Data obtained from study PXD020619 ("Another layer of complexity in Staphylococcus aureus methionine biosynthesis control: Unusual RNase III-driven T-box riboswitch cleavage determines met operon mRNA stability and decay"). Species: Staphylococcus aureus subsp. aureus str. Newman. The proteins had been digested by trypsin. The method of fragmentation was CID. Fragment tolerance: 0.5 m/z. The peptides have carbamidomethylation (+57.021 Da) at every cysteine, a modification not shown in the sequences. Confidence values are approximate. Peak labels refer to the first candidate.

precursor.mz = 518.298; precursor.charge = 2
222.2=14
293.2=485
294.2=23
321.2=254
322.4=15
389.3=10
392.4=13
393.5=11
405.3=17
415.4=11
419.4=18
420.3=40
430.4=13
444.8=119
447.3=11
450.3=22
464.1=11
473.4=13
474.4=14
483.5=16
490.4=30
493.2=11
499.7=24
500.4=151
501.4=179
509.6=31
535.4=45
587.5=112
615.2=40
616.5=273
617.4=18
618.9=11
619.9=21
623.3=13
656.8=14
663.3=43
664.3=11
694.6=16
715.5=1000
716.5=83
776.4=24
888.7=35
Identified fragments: -
Putative peptide: no peptide assigned
Observed mass: 1034.581 Da